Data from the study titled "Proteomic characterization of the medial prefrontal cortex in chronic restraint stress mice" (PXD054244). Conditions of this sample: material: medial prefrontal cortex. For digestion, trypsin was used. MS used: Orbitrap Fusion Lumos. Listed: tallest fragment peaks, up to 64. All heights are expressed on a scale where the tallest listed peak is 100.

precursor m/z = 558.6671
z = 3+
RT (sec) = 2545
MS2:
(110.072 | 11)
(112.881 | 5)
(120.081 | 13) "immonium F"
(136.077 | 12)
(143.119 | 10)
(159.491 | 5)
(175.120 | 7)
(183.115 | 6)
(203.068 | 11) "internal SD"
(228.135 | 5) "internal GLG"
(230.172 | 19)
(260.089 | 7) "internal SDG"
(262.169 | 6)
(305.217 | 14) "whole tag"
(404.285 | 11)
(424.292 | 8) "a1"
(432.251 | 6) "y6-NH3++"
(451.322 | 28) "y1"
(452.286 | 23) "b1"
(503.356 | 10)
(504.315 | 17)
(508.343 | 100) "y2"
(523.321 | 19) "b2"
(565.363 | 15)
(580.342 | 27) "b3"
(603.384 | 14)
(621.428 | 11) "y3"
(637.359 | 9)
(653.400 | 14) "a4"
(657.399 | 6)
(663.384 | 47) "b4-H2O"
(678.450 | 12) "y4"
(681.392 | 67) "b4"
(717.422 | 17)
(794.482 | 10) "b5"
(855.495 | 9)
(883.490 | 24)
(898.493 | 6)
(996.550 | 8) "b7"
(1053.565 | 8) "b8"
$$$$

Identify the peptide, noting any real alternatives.
(tmtpro)-FAGTLSDGLGK(tmtpro) - confident, 99%

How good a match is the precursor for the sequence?
Calc. m/z 558.6621, error +8.9 ppm.

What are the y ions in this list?
y1, y2, y3 and y4.